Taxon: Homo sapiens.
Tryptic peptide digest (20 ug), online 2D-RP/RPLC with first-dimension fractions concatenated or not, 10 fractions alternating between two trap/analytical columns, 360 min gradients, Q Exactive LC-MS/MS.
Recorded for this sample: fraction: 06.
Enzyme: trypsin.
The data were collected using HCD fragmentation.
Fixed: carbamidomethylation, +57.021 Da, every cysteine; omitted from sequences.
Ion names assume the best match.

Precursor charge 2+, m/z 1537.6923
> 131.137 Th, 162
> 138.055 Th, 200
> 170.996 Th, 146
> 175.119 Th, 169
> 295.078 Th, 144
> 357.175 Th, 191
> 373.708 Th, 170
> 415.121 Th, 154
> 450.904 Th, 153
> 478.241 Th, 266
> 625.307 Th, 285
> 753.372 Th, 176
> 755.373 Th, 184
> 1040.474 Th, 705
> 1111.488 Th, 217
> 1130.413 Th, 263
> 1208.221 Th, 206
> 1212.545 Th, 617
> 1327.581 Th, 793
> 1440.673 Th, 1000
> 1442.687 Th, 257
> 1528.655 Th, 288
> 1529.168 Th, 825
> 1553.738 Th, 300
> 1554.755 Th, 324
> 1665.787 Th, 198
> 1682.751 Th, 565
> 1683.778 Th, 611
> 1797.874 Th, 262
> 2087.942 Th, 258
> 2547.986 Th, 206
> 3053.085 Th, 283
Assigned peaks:
ion	m/z
y(1)	175.119
y(4)	478.241
y(5)	625.307
y(6)	753.372
y(9)	1040.474
y(11)	1212.545
y(12)	1327.581
y(13)	1440.673
y(14)	1553.738
b(3)	357.175
y(15)-NH3	1665.787
b(9)-NH3	1130.413
p-NH3^2+	1528.655
p-NH3^2+ M+1	1529.168
y(14) M+1	1554.755
Proposed peptide: QVEVDCQQCMLEILDTAGTEQFTAMR isolated at M+1 - highly likely, 90%
Modified residues: only the fixed ones | Calculated mass: 3072.3661 Da | Share of listed intensity explained: 60% | Bonds covered: 10 of 25 | Source protein: Ras-related protein Rap-1A (RAP1A, P62834) | Position in protein: 43-68 | Species: Homo sapiens | Precursor neutral mass: 3073.370 Da (M+1 peak)